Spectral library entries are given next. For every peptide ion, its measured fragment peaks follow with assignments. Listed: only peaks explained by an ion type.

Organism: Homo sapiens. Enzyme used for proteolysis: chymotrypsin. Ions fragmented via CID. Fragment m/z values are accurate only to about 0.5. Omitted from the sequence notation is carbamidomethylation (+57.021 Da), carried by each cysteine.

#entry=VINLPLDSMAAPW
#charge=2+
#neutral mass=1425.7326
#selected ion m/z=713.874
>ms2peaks
(302.10,1.00) = y2
(327.20,0.13) = b3
(373.21,0.14) = y3
(412.33,0.08) = a4
(440.27,0.20) = b4
(575.24,0.08) = y5
(650.44,0.10) = b6
(662.32,0.16) = y6
(663.36,0.06) = y6 13C
(765.42,0.12) = b7
(852.48,0.08) = b8
(983.49,0.10) = b9
(984.51,0.06) = b9 13C
(987.43,0.38) = y9
(1054.53,0.15) = b10
(1107.53,0.06) = b11-H2O
(1108.58,0.17) = b11-NH3
(1109.54,0.12) = b11-NH3 13C
(1125.58,0.97) = b11
END
Match confidence: very strong, 99%

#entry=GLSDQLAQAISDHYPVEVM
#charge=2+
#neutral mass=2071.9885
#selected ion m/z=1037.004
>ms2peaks
(737.43,0.11) = y6
(813.51,0.11) = b8
(884.45,0.19) = b9
(913.10,0.55) = b17++
(962.62,1.00) = b18++
(979.53,0.24) = b10-H2O
(989.38,0.15) = y8
(997.46,0.41) = b10
(998.47,0.15) = b10 13C
(1076.48,0.55) = y9
(1077.61,0.14) = y9 13C
(1189.53,0.19) = y10
(1260.61,0.22) = y11
(1459.71,0.15) = y13
(1499.67,0.21) = b14
(1695.82,0.11) = b16
END
Match confidence: very strong, 99%

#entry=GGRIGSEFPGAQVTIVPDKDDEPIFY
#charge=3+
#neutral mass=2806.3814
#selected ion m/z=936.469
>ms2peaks
(539.32,0.06) = y4
(628.95,0.04) = b13++
(679.55,0.03) = b14++
(727.04,0.12) = b15-H2O++
(736.04,0.19) = b15++
(776.64,0.09) = y13++ or b16-H2O++
(785.59,0.41) = b16++
(789.53,0.16) = b23+++
(804.56,0.03) = b8
(827.27,0.13) = b24+++
(834.15,0.02) = b17++
(870.27,0.09) = b25-H2O+++
(876.25,0.28) = b25+++
(891.45,0.03) = b18++
(1002.64,0.02) = y18++
(1013.25,0.03) = b20++
(1070.75,0.05) = b21++
(1135.30,0.66) = b22++
(1238.56,0.22) = y10
(1240.30,1.00) = b24++
(1337.63,0.07) = y11
(1338.69,0.04) = y11 13C
END
Match confidence: very strong, 99%

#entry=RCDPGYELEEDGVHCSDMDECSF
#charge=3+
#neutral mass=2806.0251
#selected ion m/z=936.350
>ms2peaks
(413.17,0.08) = y3
(432.20,0.06) = b3
(657.26,0.07) = y5
(682.94,0.07) = b11++
(711.33,0.08) = b12++
(760.98,0.20) = b13++
(799.09,0.17) = b20+++
(829.58,0.17) = b14++
(878.32,0.08) = b7
(881.46,0.16) = b22+++
(900.14,0.52) = y15-H2O++ or b15-H2O++
(903.35,0.08) = y7
(909.12,0.09) = y15++ or b15++
(952.99,0.13) = b16++
(965.67,0.06) = y16++
(1010.61,0.25) = b17++
(1076.16,0.83) = b18++
(1133.66,0.49) = b19++
(1188.65,0.14) = y20++
(1198.17,1.00) = b20++
(1278.17,0.75) = b21++
(1287.37,0.08) = y10
(1312.69,0.09) = b22-H2O++
(1321.70,0.17) = b22++
END
Match confidence: very strong, 99%

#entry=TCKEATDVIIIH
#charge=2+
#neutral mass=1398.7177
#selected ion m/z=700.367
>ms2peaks
(262.10,0.31) = b2
(269.22,0.32) = y2
(382.28,0.30) = y3
(390.23,0.13) = b3
(495.39,0.23) = y4
(519.26,0.50) = b4
(520.24,0.19) = b4 13C
(590.30,0.23) = b5
(594.41,0.36) = y5
(806.33,0.33) = b7
(807.35,0.19) = b7 13C
(810.49,0.43) = y7
(811.46,0.27) = y7 13C
(881.50,0.75) = y8
(882.49,0.48) = y8 13C
(905.47,0.23) = b8
(906.44,0.15) = b8 13C
(1010.56,0.77) = y9
(1011.56,0.62) = y9 13C
(1018.51,0.56) = b9
(1019.53,0.42) = b9 13C
(1131.62,0.60) = b10
(1132.57,0.54) = b10 13C
(1138.68,0.40) = y10
(1139.63,0.34) = y10 13C
(1244.68,1.00) = b11
END
Match confidence: very strong, 99%